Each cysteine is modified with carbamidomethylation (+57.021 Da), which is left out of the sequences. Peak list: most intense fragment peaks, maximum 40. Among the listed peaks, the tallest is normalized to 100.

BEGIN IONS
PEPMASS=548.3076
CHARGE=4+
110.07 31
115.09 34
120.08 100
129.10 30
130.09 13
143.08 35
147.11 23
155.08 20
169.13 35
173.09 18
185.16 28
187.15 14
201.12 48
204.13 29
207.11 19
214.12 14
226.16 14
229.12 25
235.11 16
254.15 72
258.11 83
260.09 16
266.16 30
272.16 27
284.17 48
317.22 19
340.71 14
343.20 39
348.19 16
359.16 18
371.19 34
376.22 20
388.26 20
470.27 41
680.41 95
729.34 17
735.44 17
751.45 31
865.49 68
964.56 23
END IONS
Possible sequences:
1. AADIVGSDLIGTLVNAPLSVHK, confident, 99%
Molecular formula: C97H164N26O31 | Bonds covered: 10 of 21 | From protein: Leucine--tRNA ligase, cytoplasmic (leu-6, P10857) | Protein positions: 389-410 | Species: Neurospora crassa | Measured neutral mass: 2189.201 Da
Peak identities: imm H = 110.07 | a2 = 115.09 | y1-H2O = 129.10 | y1-NH3 = 130.09 | b2 = 143.08 | y1 = 147.11 | internal LS = 201.12 | internal VN = 214.12 | internal DI = 229.12 | internal IGT-H2O = 254.15 | b3 = 258.11 | internal GSD = 260.09 | y2-H2O = 266.16 | internal IGT = 272.16 | y2 = 284.17 | y6^2+ = 340.71 | a4 = 343.20 | internal VGSD = 359.16 | b4 = 371.19 | y6 = 680.41 | b8 = 729.34 | y7 = 751.45 | y8 = 865.49 | y9 = 964.56

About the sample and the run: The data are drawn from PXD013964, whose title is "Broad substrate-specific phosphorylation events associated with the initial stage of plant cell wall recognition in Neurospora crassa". The sample material stems from Neurospora crassa. Sample details: strain: FGSC 2489; genotype: wild type; medium: Vogel's salts, pre-grown on 2% sucrose; treatment: D-galacturonic acid + L-rhamnose; dose: 1 mM each; time: 2 minute. Enzymatic digestion was performed using trypsin. Note that the instrument was Q Exactive.